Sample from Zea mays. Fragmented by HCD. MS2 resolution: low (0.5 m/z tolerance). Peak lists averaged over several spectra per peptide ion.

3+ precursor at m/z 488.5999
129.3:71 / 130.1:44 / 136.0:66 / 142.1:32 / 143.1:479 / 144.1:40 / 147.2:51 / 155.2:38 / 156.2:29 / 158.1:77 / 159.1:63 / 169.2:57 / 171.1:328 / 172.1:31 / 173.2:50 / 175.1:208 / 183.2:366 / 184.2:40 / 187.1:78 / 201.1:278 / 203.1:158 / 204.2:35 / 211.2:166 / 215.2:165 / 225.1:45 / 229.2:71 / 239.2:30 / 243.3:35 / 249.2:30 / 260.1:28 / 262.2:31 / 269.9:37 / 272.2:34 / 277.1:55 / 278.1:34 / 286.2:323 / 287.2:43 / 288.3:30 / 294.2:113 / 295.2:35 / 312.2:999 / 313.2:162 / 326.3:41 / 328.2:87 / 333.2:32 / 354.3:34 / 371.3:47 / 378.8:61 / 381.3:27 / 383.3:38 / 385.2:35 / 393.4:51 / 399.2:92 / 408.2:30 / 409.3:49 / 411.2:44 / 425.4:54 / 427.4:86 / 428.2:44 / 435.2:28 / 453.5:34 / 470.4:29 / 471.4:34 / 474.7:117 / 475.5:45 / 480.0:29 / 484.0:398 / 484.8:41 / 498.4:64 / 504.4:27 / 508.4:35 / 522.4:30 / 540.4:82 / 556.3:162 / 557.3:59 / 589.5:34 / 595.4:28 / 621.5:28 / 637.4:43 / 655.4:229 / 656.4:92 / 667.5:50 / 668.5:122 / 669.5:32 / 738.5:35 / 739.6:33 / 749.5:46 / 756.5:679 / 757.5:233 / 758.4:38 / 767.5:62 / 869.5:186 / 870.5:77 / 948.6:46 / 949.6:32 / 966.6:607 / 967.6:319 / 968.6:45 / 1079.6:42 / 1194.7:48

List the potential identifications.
{"VAVDLPITVEDHR": "confident, 99%"}

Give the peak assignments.
175.1 [y1+], 312.2 [y2+], 427.4 [y3+], 556.3 [y4+], 655.4 [y5+], 328.2 [y5++], 756.5 [y6+], 378.8 [y6++], 869.5 [y7+], 966.6 [y8+], 484.0 [y8++], 1079.6 [y9+], 540.4 [y9++], 1194.7 [y10+], 399.2 [y10+++], 171.1 [b2+], 385.2 [b4+], 498.4 [b5+], 595.4 [b6+], 294.2 [y2-H2O+], 409.3 [y3-H2O+], 637.4 [y5-H2O+], 143.1 [a2+], 557.3 [y4+ iso1], 656.4 [y5+ iso1], 757.5 [y6+ iso1], 870.5 [y7+ iso1], 967.6 [y8+ iso1]